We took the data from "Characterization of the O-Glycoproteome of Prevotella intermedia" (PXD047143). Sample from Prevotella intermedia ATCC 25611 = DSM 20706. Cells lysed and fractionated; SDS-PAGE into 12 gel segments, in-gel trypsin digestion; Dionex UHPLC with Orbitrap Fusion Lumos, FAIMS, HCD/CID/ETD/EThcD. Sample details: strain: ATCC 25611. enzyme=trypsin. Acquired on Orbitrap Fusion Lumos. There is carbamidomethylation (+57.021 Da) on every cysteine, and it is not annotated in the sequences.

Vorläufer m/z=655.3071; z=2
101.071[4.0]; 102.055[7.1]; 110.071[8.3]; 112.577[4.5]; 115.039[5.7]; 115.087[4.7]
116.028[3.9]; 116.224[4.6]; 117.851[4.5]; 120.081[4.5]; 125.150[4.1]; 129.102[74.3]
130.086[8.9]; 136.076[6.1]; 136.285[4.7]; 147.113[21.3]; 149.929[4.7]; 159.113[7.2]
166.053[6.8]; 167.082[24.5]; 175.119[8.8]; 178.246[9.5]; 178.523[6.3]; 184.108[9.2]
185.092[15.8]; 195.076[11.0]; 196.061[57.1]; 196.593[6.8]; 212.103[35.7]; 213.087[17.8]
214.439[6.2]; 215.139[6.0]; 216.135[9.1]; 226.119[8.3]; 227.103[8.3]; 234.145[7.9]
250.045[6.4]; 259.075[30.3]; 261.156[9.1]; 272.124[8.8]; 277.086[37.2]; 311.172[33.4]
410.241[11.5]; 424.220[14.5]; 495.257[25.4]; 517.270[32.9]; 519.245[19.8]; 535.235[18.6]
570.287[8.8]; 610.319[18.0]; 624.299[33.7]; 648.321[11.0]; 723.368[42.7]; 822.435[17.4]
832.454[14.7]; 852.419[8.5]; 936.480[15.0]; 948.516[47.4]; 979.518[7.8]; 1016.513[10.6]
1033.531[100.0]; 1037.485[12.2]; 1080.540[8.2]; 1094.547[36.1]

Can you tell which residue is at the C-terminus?
K (lysine).

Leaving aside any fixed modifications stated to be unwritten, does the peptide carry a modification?
Yes. Modification entry: oxidation on M2.

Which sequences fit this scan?
EM(+15.99)PNVVEAYNK
Estimated probability: 99%
Other candidates: none in contention

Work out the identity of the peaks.
a1 (102.055) | y1-H2O (129.102) | y1-NH3 (130.086) | imm Y (136.076) | y1 (147.113) | b2-CH4SO (213.087) | b2-H2O (259.075) | y2 (261.156) | b2 (277.086) | int(PNV) (311.172) | int(PNVV) (410.241) | y3 (424.220) | y4 (495.257) | y9++ (517.270) | int(PNVVEA) (610.319) | y5 (624.299) | y6 (723.368) | y7 (822.435) | y8 (936.480) | y9-NH3 (1016.513) | y9 (1033.531)